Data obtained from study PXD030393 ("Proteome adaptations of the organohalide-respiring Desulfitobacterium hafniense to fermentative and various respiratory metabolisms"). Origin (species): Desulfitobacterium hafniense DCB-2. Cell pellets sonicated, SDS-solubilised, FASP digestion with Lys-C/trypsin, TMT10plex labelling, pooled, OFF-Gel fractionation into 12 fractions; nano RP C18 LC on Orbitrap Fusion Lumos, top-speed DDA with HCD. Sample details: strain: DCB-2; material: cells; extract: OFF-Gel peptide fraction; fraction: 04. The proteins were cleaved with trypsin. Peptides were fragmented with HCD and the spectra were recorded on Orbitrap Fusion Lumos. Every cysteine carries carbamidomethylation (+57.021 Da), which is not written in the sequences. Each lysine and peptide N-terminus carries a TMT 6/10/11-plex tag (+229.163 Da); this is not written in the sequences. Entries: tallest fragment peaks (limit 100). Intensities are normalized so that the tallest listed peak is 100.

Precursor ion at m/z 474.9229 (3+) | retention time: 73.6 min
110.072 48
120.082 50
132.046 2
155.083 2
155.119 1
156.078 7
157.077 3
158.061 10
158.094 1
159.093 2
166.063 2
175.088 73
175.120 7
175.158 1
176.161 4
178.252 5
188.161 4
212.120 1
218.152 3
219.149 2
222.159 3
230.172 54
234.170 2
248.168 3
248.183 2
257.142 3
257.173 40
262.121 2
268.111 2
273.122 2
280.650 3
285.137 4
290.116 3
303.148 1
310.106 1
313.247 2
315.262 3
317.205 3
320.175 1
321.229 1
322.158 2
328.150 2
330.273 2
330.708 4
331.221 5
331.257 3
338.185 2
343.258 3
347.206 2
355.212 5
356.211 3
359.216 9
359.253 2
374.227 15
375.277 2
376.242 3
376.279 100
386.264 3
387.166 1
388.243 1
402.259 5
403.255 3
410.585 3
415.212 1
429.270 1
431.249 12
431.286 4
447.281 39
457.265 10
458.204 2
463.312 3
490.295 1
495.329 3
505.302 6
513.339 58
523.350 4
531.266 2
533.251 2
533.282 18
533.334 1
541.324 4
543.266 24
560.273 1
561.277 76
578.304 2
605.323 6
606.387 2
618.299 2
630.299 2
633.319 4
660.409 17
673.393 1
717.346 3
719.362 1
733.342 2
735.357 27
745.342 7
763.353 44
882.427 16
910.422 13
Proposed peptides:
- EDSW(+15.99)FHK (confidence 90%)
Modifications: oxidation on W4 | Formula: C60[13C]8H97N13[15N]2O18 | Calculated monoisotopic mass: 1421.7345 Da | Precursor mass error: +8.7 ppm | Matched intensity: 65% | Bonds covered: 5 of 6 | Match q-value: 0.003 | Protein match: 3-chloro-4-hydroxyphenylacetate reductive dehalogenase (cprA, P81594) | Residues: 393-399 | Taxon: Desulfitobacterium hafniense
Peak assignments: 376.279 -> y1+ | 561.277 -> b3+ | 513.339 -> y2+ | 230.172 -> whole tag | 120.082 -> immonium F | 110.072 -> immonium H | 763.353 -> b4+ | 257.173 -> y2++ | 735.357 -> a4+ | 543.266 -> b3-H2O+ | 533.282 -> a3+ | 660.409 -> y3+ | 882.427 -> a5+ | 910.422 -> b5+ | 359.216 -> b1+ | 745.342 -> b4-H2O+ | 331.221 -> a1+ | 330.708 -> y3++ | 285.137 -> int. FH | 495.329 -> y2-H2O+ | 257.142 -> int. FH-CO | 290.116 -> int. SW(+15.99) | 359.253 -> y1-NH3+ | 262.121 -> int. SW(+15.99)-CO | 159.093 -> immonium W